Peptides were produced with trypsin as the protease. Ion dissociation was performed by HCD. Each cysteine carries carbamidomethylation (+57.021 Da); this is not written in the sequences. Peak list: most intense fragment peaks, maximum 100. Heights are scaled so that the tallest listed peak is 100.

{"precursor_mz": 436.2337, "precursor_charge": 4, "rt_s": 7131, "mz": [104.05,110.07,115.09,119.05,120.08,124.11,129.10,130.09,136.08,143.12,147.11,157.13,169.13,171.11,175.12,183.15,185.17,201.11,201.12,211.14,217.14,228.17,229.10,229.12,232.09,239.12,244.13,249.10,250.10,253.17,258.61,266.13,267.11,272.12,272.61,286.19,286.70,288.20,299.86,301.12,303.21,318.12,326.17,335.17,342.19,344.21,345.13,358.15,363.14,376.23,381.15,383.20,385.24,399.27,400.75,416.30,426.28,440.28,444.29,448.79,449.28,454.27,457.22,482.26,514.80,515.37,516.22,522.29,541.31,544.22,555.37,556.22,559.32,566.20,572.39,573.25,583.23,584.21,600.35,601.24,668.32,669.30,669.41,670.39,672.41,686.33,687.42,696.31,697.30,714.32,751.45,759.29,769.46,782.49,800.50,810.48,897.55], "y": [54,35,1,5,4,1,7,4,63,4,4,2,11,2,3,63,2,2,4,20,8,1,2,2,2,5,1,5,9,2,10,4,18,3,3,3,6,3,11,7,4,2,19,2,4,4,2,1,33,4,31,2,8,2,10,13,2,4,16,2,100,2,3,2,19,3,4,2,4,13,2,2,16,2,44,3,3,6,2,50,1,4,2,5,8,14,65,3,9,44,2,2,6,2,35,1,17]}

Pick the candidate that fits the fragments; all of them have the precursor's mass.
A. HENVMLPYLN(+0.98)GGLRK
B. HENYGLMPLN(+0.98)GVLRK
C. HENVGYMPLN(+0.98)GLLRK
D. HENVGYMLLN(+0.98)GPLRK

The answer is B. Matched b and y fragment ions: 5 for A, 21 for B, 5 for C and 5 for D.

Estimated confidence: high, 99%
Labelled peaks:
104.05,immonium M
110.07,immonium H
129.10,y1-H2O+
130.09,y1-NH3+
136.08,immonium Y
143.12,int GL-CO
147.11,y1+
171.11,int GL
183.15,int PL-CO
201.11,int MP-CO
201.12,int LN(+0.98)-CO
211.14,int PL
229.10,int MP
229.12,int LN(+0.98)
239.12,a2+
249.10,b2-H2O+
267.11,b2+
272.12,int N(+0.98)GV
272.61,b4++
286.19,y2-NH3+
286.70,y5++
299.86,y8+++
301.12,b5++
303.21,y2+
326.17,int PLN(+0.98)
342.19,int LMP
344.21,y6++
363.14,b3-H2O+
381.15,b3+
383.20,int PLN(+0.98)G
399.27,y3-NH3+
400.75,y7++
416.30,y3+
426.28,int GVLR
449.28,y8++
457.22,int MPLN(+0.98)
482.26,int PLN(+0.98)GV
514.80,y9++
515.37,y4+
516.22,a4+
544.22,b4+
555.37,y5-NH3+
572.39,y5+
573.25,a5+
583.23,b5-H2O+
584.21,b5-NH3+
601.24,b5+
670.39,y6-NH3+
686.33,a6+
687.42,y6+
696.31,b6-H2O+
697.30,b6-NH3+
714.32,b6+
800.50,y7+
897.55,y8+